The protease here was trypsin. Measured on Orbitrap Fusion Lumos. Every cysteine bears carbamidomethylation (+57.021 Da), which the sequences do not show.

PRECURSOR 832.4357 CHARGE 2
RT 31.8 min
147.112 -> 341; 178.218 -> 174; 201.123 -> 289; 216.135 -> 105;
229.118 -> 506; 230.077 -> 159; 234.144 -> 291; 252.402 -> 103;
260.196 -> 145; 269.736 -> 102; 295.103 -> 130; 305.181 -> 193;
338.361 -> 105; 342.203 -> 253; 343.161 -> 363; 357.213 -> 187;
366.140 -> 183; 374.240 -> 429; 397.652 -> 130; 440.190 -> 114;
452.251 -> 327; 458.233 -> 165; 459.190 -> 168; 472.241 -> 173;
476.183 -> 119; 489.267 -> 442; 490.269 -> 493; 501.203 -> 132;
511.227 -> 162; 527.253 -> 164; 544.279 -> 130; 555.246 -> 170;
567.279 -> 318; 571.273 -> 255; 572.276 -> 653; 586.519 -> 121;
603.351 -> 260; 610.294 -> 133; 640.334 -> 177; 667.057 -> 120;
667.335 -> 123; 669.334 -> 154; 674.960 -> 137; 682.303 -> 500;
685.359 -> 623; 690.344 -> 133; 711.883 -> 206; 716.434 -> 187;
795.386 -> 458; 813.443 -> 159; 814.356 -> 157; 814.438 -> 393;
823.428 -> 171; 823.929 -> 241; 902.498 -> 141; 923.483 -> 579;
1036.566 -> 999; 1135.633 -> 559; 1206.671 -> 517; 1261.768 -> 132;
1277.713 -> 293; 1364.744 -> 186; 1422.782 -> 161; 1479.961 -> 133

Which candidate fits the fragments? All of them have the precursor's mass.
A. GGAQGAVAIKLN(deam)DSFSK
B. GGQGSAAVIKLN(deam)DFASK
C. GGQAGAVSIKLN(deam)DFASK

Candidate B.

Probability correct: 0.99
Assignments:
- 1036.566: y9
- 923.483: y8
- 1135.633: y10
- 1206.671: y11
- 682.303: y6
- 795.386: y7
- 147.112: y1
- 452.251: y4
- 567.279: y5
- 1277.713: y12
- 234.144: y2
- 823.929: precursor-NH3^2+
- 305.181: y3
- 357.213: internal KLN(deam)
- 1364.744: y13
- 472.241: internal KLN(deam)D
- 823.428: precursor-H2O^2+
- 511.227: b7-H2O
- 610.294: b8-H2O
- 440.190: b6-H2O
- 216.135: y2-H2O